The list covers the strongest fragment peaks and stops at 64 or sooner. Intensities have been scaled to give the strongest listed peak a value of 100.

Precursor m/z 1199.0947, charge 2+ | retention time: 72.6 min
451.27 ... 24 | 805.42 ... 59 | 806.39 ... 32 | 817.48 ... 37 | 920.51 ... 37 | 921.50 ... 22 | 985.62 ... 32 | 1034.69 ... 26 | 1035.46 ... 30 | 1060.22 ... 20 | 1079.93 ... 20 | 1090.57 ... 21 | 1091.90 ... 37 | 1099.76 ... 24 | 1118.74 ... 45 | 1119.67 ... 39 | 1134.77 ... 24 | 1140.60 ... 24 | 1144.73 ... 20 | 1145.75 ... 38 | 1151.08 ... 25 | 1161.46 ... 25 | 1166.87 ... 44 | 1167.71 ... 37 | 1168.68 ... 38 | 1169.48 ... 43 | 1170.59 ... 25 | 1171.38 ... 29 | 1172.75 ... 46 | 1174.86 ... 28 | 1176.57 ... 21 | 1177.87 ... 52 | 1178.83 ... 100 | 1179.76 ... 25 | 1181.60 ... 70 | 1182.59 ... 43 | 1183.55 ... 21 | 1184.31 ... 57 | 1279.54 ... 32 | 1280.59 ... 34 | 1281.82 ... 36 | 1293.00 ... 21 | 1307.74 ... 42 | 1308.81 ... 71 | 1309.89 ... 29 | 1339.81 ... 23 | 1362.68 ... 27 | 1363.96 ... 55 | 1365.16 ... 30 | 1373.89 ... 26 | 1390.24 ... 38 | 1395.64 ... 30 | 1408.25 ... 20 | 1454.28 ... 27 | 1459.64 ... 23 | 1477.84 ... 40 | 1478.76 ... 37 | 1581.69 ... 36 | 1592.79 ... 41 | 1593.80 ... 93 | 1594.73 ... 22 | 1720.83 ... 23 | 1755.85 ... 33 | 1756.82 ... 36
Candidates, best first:
  [TMTpro]-AVTQISVDLMDDYPASDPR: 90%
Modifications: a TMTpro tag on the N-terminus
Formula: C97[13C]7H166N24[15N]2O36S
Intensity explained: 28%
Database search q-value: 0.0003
From protein: Nuclear pore complex protein Nup133 (NUP133, Q8WUM0)
Residues: 560-578
Measured neutral mass: 2396.175 Da
Stretches of unproven order: A1-I5, S6-D8, L9-M10, P14-R19
Peak labels:
  805.42 y7
  806.39 y7 iso1
  817.48 b5
  920.51 y8
  921.50 y8 iso1
  985.62 b7-H2O
  1035.46 y9
  1090.57 a8
  1118.74 b8
  1119.67 b8 iso1
  1279.54 y11
  1362.68 b10
  1459.64 b11-H2O
  1477.84 b11
  1478.76 b11 iso1
  1592.79 b12
  1755.85 b13
  1756.82 b13 iso1

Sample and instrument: This sample is of Homo sapiens origin. Peptides were generated by digestion with trypsin. Run on Orbitrap Fusion Lumos, fragmented with CID. Fragment m/z values are accurate only to about 0.5.